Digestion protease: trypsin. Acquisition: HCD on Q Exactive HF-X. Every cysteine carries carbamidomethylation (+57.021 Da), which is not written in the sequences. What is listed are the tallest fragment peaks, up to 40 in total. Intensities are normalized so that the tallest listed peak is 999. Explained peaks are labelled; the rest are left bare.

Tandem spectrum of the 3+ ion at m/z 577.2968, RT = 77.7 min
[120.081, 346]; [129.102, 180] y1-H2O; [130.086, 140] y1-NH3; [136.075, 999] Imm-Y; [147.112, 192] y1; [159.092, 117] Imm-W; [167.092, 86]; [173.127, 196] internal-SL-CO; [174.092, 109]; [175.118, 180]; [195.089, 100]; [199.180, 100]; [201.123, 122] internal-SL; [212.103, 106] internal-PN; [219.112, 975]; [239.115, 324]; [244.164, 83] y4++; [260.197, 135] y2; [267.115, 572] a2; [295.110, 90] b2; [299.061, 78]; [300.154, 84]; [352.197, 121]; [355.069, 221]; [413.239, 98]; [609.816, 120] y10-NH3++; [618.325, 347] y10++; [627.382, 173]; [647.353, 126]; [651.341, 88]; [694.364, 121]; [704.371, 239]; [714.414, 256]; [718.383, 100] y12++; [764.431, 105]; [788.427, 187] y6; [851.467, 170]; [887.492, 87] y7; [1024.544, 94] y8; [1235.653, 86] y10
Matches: {"YMSLPNHVWDNIIK": "near certain"}
Mods: none
Formula: C80H120N20O21S
Intensity explained: 49%
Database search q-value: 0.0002
Measured neutral mass: 1728.869 Da